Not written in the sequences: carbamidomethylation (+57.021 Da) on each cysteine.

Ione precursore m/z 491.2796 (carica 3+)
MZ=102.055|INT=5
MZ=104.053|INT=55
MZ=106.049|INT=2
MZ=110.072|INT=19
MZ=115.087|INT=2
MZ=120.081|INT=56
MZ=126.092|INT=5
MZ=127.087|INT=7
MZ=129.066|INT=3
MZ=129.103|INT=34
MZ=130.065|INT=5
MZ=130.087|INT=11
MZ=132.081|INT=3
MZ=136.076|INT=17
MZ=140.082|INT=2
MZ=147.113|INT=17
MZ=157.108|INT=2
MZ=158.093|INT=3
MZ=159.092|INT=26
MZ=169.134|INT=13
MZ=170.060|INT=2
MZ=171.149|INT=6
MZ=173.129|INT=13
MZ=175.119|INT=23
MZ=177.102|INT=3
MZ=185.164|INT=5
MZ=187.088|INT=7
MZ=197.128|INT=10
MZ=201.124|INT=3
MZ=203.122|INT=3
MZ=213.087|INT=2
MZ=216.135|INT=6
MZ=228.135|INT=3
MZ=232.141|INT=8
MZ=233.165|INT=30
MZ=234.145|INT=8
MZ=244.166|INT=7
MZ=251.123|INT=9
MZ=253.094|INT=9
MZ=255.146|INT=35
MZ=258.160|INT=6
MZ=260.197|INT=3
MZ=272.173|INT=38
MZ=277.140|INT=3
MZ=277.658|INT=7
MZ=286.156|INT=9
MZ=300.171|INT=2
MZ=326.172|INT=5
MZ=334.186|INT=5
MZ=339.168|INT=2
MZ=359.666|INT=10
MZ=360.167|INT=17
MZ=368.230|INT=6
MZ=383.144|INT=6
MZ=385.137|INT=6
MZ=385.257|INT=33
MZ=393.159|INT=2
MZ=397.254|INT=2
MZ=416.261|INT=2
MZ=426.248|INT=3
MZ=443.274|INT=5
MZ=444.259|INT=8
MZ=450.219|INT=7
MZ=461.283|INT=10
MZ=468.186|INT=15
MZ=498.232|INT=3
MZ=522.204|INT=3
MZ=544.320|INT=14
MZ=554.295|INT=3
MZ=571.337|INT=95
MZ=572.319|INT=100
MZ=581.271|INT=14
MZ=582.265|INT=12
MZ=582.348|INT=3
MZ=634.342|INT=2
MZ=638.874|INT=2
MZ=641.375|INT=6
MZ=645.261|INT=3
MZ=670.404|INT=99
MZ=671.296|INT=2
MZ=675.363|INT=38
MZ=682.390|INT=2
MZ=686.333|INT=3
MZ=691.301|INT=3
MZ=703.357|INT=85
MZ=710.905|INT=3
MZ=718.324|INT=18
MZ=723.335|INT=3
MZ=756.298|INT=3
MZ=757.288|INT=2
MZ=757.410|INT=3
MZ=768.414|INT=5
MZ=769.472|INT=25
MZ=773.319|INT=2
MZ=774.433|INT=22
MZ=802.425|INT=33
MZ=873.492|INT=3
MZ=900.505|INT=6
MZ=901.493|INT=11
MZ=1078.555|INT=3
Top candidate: RISSQMVVWLPR
Confidence: 99%
Mods: none; Calculated monoisotopic mass: 1470.8129 Da; Mass error: +2.7 ppm; Bond coverage: 8 of 11; From protein: DNA polymerase subunit gamma-1 (POLG, P54098); Neutral mass: 1470.817 Da; Order not shown by the fragments: R1-S4
Identified fragments:
m/z 572.319: b5
m/z 670.404: y5
m/z 571.337: y4
m/z 703.357: b6
m/z 104.053: imm. M
m/z 272.173: y2
m/z 675.363: a6
m/z 255.146: y2-NH3
m/z 385.257: y3
m/z 802.425: b7
m/z 159.092: imm. W
m/z 769.472: y6
m/z 175.119: y1
m/z 774.433: a7
m/z 544.320: a5
m/z 173.129: internal-IS-CO
m/z 901.493: b8
m/z 286.156: internal-VW
m/z 444.259: b4
m/z 277.658: b5-H2O^2+
m/z 127.087: b2-NH3^2+
m/z 368.230: y3-NH3
m/z 258.160: internal-VW-CO
m/z 426.248: b4-H2O
m/z 201.124: internal-IS
m/z 158.093: y1-NH3
m/z 686.333: b6-NH3
m/z 300.171: internal-WL
m/z 157.108: y1-H2O
m/z 416.261: a4

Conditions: Material from Homo sapiens was analysed. Sample details: treatment: SP1 motif DNA; method: label-free; digestion: trypsin and LysC. The digest was prepared with trypsin. Peptide fragmentation: HCD.